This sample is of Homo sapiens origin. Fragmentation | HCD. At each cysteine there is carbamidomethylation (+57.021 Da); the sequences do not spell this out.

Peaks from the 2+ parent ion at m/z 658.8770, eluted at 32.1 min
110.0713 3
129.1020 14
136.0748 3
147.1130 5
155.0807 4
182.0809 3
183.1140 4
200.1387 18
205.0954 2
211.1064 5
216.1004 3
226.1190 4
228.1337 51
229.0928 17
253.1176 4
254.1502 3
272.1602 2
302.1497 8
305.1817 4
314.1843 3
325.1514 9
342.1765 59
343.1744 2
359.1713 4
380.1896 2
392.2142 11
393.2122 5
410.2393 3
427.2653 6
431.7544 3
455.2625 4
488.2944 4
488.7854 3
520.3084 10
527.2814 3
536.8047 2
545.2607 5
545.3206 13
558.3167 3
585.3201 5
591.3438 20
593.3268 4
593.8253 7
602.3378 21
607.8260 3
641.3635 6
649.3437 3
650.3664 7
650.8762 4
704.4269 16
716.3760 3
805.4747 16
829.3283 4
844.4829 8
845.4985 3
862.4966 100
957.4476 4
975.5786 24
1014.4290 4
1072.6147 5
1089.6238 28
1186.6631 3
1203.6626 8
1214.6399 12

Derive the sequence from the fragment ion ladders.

Precursor m/z = 658.8770, charge = 2+, neutral mass = 1315.739 Da.

Stepping through the y ions from the C-terminus, beginning from water plus a proton (19.018):
y1 147.1130: +128.0952 = K
y3 305.1817: +158.0687 = tentatively A + S, or G + T, order unknown
y4 392.2142: +87.0325 = S
y5 520.3084: +128.0942 = K
y6 591.3438: +71.0354 = A
y7 704.4269: +113.0831 = L/I
y8 805.4747: +101.0478 = T
y9 862.4966: +57.0219 = G
y10 975.5786: +113.0820 = L/I
y11 1089.6238: +114.0452 = N
y12 1203.6626: +114.0388 = N
The last y ion falls 113.08 short of MH+, which corresponds to L/I

From a start of one proton (1.007), the b ions read from the N-terminal end:
b2 228.1337: +227.1264 = tentatively A + R, or L/I + N, or Q + V, order unknown
b3 342.1765: +114.0428 = N
b4 455.2625: +113.0860 = L/I

What the steps support is LNNLGTLAKS{158.0687}K; they leave the rest open. Each L may be isoleucine.

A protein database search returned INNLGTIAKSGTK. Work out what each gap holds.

GT weighs 158.069, for the gap of 158.0687.
Total: 1315.746 Da calculated, 1315.739 Da from the precursor.

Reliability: very strong, 99%
Peak assignments:
| m/z | ion |
|---|---|
| 129.10 | y1-H2O |
| 147.11 | y1 |
| 200.14 | a2 |
| 211.11 | b2-NH3 |
| 228.13 | b2 |
| 229.09 | internal-NN |
| 254.15 | internal-LGT-H2O |
| 272.16 | internal-LGT |
| 305.18 | y3 |
| 314.18 | a3 |
| 325.15 | b3-NH3 |
| 342.18 | b3 |
| 392.21 | y4 |
| 427.27 | a4 |
| 431.75 | y9++ |
| 455.26 | b4 |
| 488.29 | y10++ |
| 520.31 | y5 |
| 536.80 | y11-NH3++ |
| 545.32 | y11++ |
| 591.34 | y6 |
| 593.33 | y12-H2O++ |
| 593.83 | y12-NH3++ |
| 602.34 | y12++ |
| 650.37 | precursor-NH3++ |
| 704.43 | y7 |
| 805.47 | y8 |
| 844.48 | y9-H2O |
| 862.50 | y9 |
| 975.58 | y10 |
| 1089.62 | y11 |
| 1203.66 | y12 |